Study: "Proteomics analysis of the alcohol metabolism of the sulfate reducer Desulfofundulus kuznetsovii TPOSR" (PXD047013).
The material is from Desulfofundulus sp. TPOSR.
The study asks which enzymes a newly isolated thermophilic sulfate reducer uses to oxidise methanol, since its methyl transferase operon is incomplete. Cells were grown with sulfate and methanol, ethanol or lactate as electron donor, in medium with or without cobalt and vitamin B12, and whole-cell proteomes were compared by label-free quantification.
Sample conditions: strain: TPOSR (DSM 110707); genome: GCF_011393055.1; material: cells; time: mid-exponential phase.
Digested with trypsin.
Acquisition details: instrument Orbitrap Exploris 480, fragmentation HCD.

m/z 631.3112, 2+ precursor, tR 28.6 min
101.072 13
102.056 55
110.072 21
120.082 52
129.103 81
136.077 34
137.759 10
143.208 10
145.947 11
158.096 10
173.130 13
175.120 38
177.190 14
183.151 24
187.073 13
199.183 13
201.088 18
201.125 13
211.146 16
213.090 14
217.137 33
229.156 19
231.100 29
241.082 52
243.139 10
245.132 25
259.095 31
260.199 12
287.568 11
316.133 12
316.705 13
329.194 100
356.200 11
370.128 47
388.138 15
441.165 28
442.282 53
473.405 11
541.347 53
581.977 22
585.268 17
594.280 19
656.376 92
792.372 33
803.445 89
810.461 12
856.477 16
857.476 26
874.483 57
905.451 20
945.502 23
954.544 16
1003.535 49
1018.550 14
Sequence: EEEAFDVLPGR
ID confidence: 0.99
Modifications: none
Elemental formula: C55H84N14O20
Matched intensity: 60%
Cleavages seen: 8 of 10
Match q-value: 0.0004
Peak identities: 329.194: y3, 656.376: y6, 803.445: y7, 874.483: y8, 102.056: a1, 541.347: y5, 442.282: y4, 241.082: b2-H2O, 120.082: imm F, 1003.535: y9, 370.128: b3-H2O, 175.120: y1, 259.095: b2, 231.100: a2, 441.165: b4-H2O, 183.151: int. LP-CO, 201.088: int. EA, 856.477: y8-H2O, 211.146: int. LP, 388.138: b3, 158.096: y1-NH3